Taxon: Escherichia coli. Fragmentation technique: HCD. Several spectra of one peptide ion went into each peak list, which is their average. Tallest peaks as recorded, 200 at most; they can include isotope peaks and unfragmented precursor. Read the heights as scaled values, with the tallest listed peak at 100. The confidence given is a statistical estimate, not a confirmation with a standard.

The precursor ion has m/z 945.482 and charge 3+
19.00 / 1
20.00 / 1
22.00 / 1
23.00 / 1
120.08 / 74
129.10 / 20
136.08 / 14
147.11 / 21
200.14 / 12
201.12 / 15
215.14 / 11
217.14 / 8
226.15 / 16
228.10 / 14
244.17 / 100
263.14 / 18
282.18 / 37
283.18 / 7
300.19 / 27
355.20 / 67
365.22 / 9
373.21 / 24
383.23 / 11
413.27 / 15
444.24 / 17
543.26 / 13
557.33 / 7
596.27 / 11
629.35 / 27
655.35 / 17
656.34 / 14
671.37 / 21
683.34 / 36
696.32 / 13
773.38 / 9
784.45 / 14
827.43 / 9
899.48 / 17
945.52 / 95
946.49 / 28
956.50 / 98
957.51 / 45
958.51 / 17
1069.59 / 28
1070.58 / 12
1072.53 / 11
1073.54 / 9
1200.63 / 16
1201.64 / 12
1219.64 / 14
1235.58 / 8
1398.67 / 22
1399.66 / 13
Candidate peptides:
1. ISVLTDPTMGGVSASFAMLGDLNIAEPK - 99%
Modified residues: none
Formula: C124H204N30O41S2
Monoisotopic mass: 2833.4242 Da
Matched intensity: 68%
Cleavages seen: 16 of 27
From protein: Acetyl-coenzyme A carboxylase carboxyl transferase subunit beta (accD, P0A9Q5)
Protein's organism: Escherichia coli
Fragment matches: immonium F (120.08); y1-H2O (129.10); y1 (147.11); b2 (201.12); internal-LT (215.14); y2-H2O (226.15); y2 (244.17); b3-H2O (282.18); b3-H2O M+1 (283.18); b3 (300.19); y3-H2O (355.20); y3 (373.21); b4 (413.27); y4 (444.24); internal-PTMGGV (543.26); y5 (557.33); b6 (629.35); y6 (671.37); y7 (784.45); y8 (899.48); y9 (956.50); y9 M+1 (957.51); y9 M+2 (958.51); y10 (1069.59); y10 M+1 (1070.58); b11 (1072.53); b11 M+1 (1073.54); y11 (1200.63); y11 M+1 (1201.64)